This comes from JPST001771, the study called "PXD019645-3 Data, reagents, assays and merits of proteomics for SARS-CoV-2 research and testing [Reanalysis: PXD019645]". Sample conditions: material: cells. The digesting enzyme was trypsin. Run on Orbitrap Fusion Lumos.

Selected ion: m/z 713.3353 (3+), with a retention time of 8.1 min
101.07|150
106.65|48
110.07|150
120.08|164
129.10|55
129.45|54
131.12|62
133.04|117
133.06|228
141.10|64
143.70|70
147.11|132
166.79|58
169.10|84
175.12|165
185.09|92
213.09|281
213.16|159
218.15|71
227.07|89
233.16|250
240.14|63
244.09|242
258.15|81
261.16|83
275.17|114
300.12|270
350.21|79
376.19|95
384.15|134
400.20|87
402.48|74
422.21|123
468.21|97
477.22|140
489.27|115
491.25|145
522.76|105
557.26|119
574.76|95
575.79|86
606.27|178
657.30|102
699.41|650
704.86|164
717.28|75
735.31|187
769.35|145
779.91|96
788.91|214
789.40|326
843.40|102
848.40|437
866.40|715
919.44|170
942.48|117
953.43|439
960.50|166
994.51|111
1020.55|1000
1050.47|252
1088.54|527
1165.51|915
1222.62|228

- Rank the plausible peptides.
  - DQGTC[Carbamidomethyl]PASVSDPSHPLLSNR: 99%

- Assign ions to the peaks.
    175.12 y1
  376.19 y3
  489.27 y4
  699.41 y6
  350.21 y6(2+)
  1020.55 y9
  1222.62 y11
  704.86 y13(2+)
  788.91 y15(2+)
  919.44 y17(2+)
  244.09 b2
  779.91 y15-H2O(2+)
  227.07 b2-NH3
  384.15 b4-H2O
  240.14 int(ASV-H2O)
  258.15 int(ASV)
  300.12 int(SDP)
  557.26 int(PASVSD)
  101.07 Imm-Q
  110.07 Imm-H
  133.04 Imm-C(cam)

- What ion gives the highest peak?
  The ion at m/z 1020.55 is y9, corresponding to the last 9 residues (PSHPLLSNR), charge 1+.

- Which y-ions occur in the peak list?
  y1, y3, y4, y6, y9, y11, y13, y15 and y17.

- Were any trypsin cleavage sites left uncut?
  None present.